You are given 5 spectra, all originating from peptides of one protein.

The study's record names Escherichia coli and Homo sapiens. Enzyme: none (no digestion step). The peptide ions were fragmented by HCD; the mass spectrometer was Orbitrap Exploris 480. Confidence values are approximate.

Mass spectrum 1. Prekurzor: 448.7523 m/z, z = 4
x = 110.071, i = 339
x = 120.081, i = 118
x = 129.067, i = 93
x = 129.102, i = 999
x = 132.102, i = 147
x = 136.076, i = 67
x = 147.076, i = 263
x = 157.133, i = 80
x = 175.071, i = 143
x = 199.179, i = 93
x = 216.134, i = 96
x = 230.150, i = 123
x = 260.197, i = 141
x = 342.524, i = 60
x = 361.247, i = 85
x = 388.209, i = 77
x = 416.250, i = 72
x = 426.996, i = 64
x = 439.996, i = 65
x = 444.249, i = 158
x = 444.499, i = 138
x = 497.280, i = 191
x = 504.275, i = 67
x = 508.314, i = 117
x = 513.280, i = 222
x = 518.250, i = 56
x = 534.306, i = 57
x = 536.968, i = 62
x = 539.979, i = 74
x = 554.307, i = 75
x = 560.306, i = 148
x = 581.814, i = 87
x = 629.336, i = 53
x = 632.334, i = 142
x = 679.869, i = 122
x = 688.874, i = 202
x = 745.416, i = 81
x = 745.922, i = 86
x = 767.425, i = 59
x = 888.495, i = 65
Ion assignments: y1 132.102, y2 260.197, y3 361.247, y4 508.314, y7 888.495, y8^2+ 513.280, y8^3+ 342.524, y9^2+ 581.814, y9^3+ 388.209, y10^2+ 632.334, y11^2+ 688.874, y12^2+ 745.416, y12^3+ 497.280, y13^3+ 539.979, y14^4+ 426.996, b2 175.071, b4 416.250, b14^3+ 554.307, y8-H2O^2+ 504.275, y11-H2O^2+ 679.869, a2 147.076, precursor-H2O^4+ 444.249, precursor-NH3^4+ 444.499, SK internal 216.134, TK internal 230.150, HHKD internal 518.250, immonium H 110.071, immonium F 120.081, y12^2+ iso1 745.922
Best hit: SSKLLTHHKDHFTKL (almost certain, 99%)

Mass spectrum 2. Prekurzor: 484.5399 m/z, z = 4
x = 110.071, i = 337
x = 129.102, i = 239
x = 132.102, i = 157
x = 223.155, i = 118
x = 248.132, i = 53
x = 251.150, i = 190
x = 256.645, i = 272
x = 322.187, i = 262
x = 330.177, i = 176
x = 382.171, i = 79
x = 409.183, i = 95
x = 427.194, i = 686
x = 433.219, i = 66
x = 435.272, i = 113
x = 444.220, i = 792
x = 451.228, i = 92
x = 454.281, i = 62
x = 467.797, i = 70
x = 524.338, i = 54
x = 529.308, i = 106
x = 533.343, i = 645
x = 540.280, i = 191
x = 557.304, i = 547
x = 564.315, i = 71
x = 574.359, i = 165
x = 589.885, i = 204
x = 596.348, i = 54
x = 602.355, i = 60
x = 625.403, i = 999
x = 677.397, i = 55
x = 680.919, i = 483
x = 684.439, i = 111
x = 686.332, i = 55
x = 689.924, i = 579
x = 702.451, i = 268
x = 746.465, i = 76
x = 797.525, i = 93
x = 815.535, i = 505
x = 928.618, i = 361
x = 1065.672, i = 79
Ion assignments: y1 132.102, y6 574.359, y7 702.451, y8 815.535, y9 928.618, y10 1065.672, y10^2+ 533.343, y11^2+ 589.885, y12^2+ 625.403, y13^2+ 689.924, y14^2+ 746.465, b4 330.177, b5 444.220, b6 557.304, y7-H2O 684.439, y8-H2O 797.525, y10-H2O^2+ 524.338, y13-H2O^2+ 680.919, b5-NH3 427.194, b6-NH3 540.280, a6 529.308, IH-CO internal 223.155, IH internal 251.150, AIH internal 322.187, AIHI internal 435.272, EAIH internal 451.228, immonium H 110.071
Best hit: KGSGNLEAIHIIKKLGGSL (almost certain, 99%)

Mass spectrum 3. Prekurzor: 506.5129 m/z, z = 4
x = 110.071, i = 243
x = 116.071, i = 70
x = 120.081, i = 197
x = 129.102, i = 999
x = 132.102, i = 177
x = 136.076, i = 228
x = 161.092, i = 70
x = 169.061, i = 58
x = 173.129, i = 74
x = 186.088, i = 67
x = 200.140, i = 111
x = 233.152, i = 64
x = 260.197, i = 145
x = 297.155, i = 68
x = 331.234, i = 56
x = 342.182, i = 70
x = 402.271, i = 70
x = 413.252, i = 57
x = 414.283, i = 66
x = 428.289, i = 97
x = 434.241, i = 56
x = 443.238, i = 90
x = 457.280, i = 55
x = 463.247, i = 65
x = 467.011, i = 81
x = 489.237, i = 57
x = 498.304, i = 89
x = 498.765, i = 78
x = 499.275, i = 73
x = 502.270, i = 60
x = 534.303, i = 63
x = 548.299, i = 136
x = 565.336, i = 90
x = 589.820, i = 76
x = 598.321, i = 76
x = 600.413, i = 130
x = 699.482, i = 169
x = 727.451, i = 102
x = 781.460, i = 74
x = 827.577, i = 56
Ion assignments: y1 132.102, y3 331.234, y4 402.271, y5 565.336, b2 186.088, b4 443.238, b9^2+ 463.247, b11^2+ 548.299, b2-NH3 169.061, YAKA internal 434.241, immonium Y 136.076
Best hit: ANRTPGKEAVAM[Oxidation]ESYAKAL (almost certain, 98%)

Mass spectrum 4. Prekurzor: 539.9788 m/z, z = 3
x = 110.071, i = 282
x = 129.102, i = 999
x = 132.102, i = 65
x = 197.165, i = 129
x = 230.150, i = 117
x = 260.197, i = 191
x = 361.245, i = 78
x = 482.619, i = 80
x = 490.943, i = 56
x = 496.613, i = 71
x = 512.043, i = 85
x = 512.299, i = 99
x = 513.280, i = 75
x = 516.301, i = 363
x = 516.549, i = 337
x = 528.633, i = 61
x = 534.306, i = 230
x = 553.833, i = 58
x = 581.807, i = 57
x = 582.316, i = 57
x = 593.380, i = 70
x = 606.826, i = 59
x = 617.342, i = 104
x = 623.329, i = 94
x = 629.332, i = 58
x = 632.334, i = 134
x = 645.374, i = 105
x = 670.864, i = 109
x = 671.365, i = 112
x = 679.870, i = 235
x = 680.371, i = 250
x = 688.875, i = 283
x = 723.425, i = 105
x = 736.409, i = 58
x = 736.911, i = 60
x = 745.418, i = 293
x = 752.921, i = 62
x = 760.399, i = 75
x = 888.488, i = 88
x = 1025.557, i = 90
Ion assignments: y1 132.102, y2 260.197, y3 361.245, y5 645.374, y6 760.399, y7 888.488, y8 1025.557, y8^2+ 513.280, y9^2+ 581.807, y10^2+ 632.334, y11^2+ 688.875, y12^2+ 745.418, b5 593.380, b11^2+ 679.870, y10-H2O^2+ 623.329, y12-H2O^2+ 736.409, y12-NH3^2+ 736.911, b11-H2O^2+ 670.864, precursor-NH3^3+ 534.306, TK internal 230.150, immonium H 110.071, b11-H2O^2+ iso1 671.365, b11^2+ iso1 680.371
Best hit: KLLTHHKDHFTKL (almost certain, 99%)

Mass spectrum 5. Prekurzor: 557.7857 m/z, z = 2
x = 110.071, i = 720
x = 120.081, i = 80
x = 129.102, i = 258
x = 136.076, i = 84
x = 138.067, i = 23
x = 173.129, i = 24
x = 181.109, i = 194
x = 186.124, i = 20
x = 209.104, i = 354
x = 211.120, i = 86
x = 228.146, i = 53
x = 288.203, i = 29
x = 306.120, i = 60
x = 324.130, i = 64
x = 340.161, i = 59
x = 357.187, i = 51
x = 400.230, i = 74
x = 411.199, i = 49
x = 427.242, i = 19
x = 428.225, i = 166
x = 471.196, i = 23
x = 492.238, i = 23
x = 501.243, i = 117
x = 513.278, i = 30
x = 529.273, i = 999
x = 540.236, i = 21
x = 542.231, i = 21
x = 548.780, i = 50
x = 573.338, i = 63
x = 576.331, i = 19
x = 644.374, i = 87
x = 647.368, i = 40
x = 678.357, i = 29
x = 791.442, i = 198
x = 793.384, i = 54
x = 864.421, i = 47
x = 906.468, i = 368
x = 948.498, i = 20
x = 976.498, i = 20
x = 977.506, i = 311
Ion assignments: y2 288.203, y5 573.338, y6 644.374, y7 791.442, y8 906.468, y9 977.506, b2 209.104, b3 324.130, b4 471.196, b5 542.231, b9^2+ 492.238, b3-H2O 306.120, a2 181.109, precursor-H2O^2+ 548.780, immonium H 110.071, immonium F 120.081
Best hit: HADFAGVERL (almost certain, 99%)

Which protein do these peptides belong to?
T-complex protein 1 subunit beta (CCT2, P78371, Homo sapiens).

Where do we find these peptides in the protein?
SSKLLTHHKDHFTKL (168-182), KLLTHHKDHFTKL (170-182), KGSGNLEAIHIIKKLGGSL (191-209), HADFAGVERL (314-323), ANRTPGKEAVAMESYAKAL (425-443).

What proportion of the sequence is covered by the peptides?
The peptides cover 63 of the 535 residues, i.e. 12%.